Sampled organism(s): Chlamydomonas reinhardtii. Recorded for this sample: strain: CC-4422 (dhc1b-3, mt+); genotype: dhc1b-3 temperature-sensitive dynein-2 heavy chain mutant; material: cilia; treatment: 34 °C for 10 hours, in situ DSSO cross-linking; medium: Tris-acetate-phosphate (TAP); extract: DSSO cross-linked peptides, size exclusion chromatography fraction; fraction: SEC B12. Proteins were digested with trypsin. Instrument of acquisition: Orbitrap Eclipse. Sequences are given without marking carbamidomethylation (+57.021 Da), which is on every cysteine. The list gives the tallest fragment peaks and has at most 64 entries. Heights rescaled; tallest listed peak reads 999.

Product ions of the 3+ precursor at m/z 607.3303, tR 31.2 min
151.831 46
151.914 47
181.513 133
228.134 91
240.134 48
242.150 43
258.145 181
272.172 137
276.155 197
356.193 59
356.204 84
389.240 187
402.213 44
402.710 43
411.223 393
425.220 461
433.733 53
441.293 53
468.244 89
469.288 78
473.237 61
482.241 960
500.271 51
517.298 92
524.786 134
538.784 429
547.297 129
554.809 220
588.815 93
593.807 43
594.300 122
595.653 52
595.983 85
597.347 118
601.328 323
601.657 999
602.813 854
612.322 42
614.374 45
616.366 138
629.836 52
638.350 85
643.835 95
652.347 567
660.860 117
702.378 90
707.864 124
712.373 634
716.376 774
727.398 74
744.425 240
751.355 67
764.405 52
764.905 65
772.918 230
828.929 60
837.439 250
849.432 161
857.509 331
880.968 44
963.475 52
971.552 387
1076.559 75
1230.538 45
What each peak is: 228.134: internal-NL, 242.150: internal-QL, 258.145: y2-H2O+, 276.155: y2+, 356.193: internal-NLQ, 356.204: b3+, 389.240: y3+, 425.220: b7++, 441.293: a4+, 469.288: b4+, 473.237: b8-H2O++, 482.241: b8++, 500.271: y4-NH3+, 517.298: y4+, 538.784: b9++, 554.809: y9++, 593.807: b10-H2O++, 594.300: b10-NH3++, 597.347: b5+, 601.328: precursor-H2O+++, 601.657: precursor-NH3+++, 602.813: b10++, 612.322: y10++, 616.366: y5+, 643.835: b11-NH3++, 652.347: b11++, 707.864: b12-NH3++, 712.373: b6+, 716.376: b12++, 727.398: y6-NH3+, 744.425: y6+, 764.405: b13-NH3++, 764.905: b13-NH3++ iso1, 772.918: b13++, 828.929: b14-NH3++, 837.439: b14++, 849.432: b7+, 857.509: y7+, 963.475: b8+, 971.552: y8+, 1076.559: b9+
Best hit: RAQLQDHNLQVQLEK (confident, 99%)
PTMs: none | Calculated mass: 1818.9700 Da | Bond coverage: 12 of 14 | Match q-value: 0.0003 | Protein's organism: Chlamydomonas reinhardtii | Neutral mass: 1818.969 Da | Residues whose order the peaks leave open: R1-Q3